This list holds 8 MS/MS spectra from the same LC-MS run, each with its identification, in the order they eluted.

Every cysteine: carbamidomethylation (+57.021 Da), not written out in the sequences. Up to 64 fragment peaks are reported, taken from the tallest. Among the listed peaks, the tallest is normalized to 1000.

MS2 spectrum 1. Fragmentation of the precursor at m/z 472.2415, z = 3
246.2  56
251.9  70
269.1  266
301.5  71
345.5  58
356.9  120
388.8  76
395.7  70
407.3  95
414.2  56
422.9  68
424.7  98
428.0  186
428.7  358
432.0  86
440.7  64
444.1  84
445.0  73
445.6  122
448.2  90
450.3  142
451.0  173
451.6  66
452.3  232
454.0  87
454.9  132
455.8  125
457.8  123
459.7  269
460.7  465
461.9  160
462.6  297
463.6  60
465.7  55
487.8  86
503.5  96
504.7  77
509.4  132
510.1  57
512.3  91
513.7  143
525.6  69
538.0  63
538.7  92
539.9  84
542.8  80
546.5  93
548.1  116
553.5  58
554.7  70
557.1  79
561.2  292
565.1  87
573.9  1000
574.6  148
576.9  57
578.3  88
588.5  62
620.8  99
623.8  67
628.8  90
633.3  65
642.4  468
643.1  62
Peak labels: 561.2 = y4 | 395.7 = y6(2+) | 452.3 = y7(2+) | 573.9 = y9(2+) | 642.4 = y10(2+) | 428.7 = y10(3+) | 269.1 = b2 | 512.3 = b4 | 428.0 = b7(2+) | 620.8 = b10(2+)
Peptide call: MHKDLTKEQER (99%)

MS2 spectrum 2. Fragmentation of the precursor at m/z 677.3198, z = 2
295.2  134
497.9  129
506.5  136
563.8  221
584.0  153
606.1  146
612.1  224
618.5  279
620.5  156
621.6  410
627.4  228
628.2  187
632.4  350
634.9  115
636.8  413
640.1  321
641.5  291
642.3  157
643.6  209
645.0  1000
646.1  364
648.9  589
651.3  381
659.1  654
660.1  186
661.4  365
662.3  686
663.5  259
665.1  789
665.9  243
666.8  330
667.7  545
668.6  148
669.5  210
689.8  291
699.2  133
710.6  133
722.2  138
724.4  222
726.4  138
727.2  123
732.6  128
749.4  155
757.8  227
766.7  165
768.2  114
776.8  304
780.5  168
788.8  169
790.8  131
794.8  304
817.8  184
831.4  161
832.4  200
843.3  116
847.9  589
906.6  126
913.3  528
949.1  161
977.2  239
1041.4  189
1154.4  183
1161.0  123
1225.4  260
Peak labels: 506.5 = y4 | 722.2 = y6 | 1041.4 = y9 | 1154.4 = y10 | 632.4 = b6 | 295.2 = b3-18 | 831.4 = b8-17
Peptide call: KAIAM[Oxidation]TTDCNGR (90%)

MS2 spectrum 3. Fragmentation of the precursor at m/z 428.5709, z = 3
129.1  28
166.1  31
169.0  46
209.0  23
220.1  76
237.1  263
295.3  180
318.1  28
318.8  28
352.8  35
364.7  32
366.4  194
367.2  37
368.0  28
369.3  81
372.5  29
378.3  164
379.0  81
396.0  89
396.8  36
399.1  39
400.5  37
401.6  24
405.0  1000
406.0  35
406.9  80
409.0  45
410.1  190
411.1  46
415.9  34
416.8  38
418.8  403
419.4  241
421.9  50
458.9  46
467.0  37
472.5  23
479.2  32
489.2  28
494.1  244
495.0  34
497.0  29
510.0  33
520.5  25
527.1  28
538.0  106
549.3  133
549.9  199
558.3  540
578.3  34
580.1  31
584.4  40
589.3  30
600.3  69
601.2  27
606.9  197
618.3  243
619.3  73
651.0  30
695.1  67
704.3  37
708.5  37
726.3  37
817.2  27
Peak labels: 589.3 = y5 | 295.3 = y5(2+) | 704.3 = y6 | 352.8 = y6(2+) | 458.9 = y8(2+) | 494.1 = y9(2+) | 558.3 = y10(2+) | 606.9 = y11(2+) | 405.0 = y11(3+) | 169.0 = b2 | 549.3 = y10-18(2+)
Peptide call: APQAVIDGEKQK (99%)

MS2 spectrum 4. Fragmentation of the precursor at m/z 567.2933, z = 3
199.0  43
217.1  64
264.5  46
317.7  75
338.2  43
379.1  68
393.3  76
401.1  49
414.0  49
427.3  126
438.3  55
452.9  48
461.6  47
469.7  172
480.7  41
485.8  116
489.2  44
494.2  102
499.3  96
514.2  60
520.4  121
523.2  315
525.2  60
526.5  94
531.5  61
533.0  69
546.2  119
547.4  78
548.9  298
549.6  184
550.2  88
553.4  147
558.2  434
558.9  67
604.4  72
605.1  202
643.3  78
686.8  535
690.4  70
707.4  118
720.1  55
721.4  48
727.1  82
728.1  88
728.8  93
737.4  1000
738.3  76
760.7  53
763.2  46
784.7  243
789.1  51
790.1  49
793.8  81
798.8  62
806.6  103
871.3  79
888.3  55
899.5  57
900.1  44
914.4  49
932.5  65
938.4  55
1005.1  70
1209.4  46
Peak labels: 546.2 = y4 | 938.4 = y8 | 469.7 = y8(2+) | 605.1 = y11(2+) | 686.8 = y12(2+) | 737.4 = y13(2+) | 793.8 = y14(2+) | 520.4 = y9(2+) or b10(2+) | 728.8 = y13-17(2+) or y13-18(2+)
Peptide call: ILTYAVTGGYDEKNR (99%)

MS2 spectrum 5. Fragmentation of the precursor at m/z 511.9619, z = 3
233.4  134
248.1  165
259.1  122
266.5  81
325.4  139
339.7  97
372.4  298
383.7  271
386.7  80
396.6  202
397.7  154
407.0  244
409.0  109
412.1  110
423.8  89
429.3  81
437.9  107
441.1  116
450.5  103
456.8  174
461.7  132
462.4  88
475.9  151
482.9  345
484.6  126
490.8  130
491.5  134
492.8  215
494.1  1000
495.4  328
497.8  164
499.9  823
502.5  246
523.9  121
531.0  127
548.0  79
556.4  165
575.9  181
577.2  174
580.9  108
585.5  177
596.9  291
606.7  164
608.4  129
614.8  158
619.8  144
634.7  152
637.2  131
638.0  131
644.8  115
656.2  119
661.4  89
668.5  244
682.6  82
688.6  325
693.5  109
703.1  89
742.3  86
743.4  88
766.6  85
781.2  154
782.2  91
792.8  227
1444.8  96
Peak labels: 248.1 = y2 | 386.7 = y7(2+) | 580.9 = y10(2+) | 638.0 = y11(2+) | 688.6 = y12(2+) | 502.5 = b9(2+) | 429.3 = b8-18(2+)
Peptide call: GTTNLM[Oxidation]KIQLIGTK (99%)

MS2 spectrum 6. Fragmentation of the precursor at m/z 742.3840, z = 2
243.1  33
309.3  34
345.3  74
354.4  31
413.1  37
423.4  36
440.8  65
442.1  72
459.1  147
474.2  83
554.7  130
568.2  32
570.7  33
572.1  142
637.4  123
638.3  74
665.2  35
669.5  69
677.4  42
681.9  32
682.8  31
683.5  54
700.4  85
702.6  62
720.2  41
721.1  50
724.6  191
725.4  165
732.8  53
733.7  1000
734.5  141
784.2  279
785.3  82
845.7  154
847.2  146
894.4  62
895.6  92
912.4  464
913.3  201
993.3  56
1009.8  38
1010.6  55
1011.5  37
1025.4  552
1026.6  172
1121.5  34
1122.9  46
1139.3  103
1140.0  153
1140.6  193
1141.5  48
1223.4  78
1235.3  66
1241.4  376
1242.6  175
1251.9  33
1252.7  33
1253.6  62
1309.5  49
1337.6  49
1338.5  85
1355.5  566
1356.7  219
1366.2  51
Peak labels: 345.3 = y3 | 474.2 = y4 | 637.4 = y5 | 784.2 = y6 | 912.4 = y7 | 1025.4 = y8 | 1140.6 = y9 | 1241.4 = y10 | 1355.5 = y11 | 243.1 = b2 | 459.1 = b4 | 572.1 = b5 | 700.4 = b6 | 847.2 = b7 | 1139.3 = b9 | 1309.5 = b11 | 894.4 = y7-18 | 1223.4 = y10-18 | 1337.6 = y11-18 | 1338.5 = y11-17 | 442.1 = b4-17 | 993.3 = b8-17 | 1121.5 = b9-18 | 1235.3 = b10-17 | 733.7 = parent-18(2+) | 785.3 = y6 iso1 | 913.3 = y7 iso1 | 1026.6 = y8 iso1 | 1141.5 = y9 iso1 | 1242.6 = y10 iso1
Peptide call: KNTDIQFYEIGR (99%)

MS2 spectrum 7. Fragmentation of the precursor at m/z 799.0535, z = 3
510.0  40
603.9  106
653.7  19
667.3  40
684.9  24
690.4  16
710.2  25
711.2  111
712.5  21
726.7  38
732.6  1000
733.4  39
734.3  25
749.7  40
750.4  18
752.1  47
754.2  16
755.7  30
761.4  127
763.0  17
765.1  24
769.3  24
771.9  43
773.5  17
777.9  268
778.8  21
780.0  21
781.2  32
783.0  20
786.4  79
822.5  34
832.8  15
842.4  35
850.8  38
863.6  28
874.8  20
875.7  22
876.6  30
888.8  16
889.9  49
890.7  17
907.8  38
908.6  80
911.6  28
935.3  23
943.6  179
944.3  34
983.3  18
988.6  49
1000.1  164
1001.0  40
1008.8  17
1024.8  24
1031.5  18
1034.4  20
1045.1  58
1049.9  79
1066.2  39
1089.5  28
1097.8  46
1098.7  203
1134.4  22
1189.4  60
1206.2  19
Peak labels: 752.1 = y6 | 603.9 = y10(2+) | 907.8 = y15(2+) | 943.6 = y16(2+) | 1000.1 = y17(2+) | 1097.8 = y19(2+) | 732.6 = y19(3+) | 761.4 = y20(3+) | 510.0 = b5 | 1189.4 = b11 | 850.8 = b16(2+)
Peptide call: LSPVLAMM[Oxidation]KSDSTEHGFQLCK (85%); alternatively LSPVLAM[Oxidation]MKSDSTEHGFQLCK (10%)
Same sequence; the site is what is uncertain.

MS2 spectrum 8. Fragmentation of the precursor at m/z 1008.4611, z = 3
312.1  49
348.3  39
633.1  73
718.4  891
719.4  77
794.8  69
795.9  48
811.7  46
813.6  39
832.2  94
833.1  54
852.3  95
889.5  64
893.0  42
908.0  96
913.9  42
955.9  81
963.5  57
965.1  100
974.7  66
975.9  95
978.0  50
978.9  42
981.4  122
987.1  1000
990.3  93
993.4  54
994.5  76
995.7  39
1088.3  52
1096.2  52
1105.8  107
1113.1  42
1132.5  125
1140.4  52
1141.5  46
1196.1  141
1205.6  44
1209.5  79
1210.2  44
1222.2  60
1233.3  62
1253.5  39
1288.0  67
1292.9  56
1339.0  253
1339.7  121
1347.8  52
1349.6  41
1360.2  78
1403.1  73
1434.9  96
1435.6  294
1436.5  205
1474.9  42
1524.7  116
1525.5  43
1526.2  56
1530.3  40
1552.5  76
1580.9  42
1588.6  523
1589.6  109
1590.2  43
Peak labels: 312.1 = y2 | 852.3 = y6 | 981.4 = y7 | 1209.5 = y9 | 1435.6 = y11 | 718.4 = y11(2+) | 832.2 = y13(2+) | 1088.3 = y17(2+) | 1132.5 = y18(2+) | 1196.1 = y19(2+) | 1288.0 = y21(2+) | 1339.0 = y22(2+) | 1403.1 = y23(2+) | 1588.6 = b14 | 794.8 = b14(2+) | 908.0 = b16(2+) | 993.4 = b9-18 | 955.9 = b17-17(2+) or b17-18(2+) | 1436.5 = y11 iso1 | 1589.6 = b14 iso1
Peptide call: M[Oxidation]AETALKSYGYELDPELDEFYTEHR (99%)

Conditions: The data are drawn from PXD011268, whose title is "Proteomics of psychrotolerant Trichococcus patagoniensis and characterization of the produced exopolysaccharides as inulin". Sample source (organism): Trichococcus patagoniensis. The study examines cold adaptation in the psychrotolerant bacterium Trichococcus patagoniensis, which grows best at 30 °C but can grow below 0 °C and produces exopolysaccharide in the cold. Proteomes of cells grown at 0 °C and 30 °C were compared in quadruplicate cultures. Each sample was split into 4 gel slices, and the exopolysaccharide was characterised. Sample details: strain: DSM 18806T; material: cells; treatment: growth at 30 °C; extract: French press lysate, in-gel tryptic digest; fraction: gel slice a. Enzyme used for proteolysis: trypsin. Recorded with CID fragmentation (instrument: LTQ Orbitrap). Fragment m/z values are accurate only to about 0.5.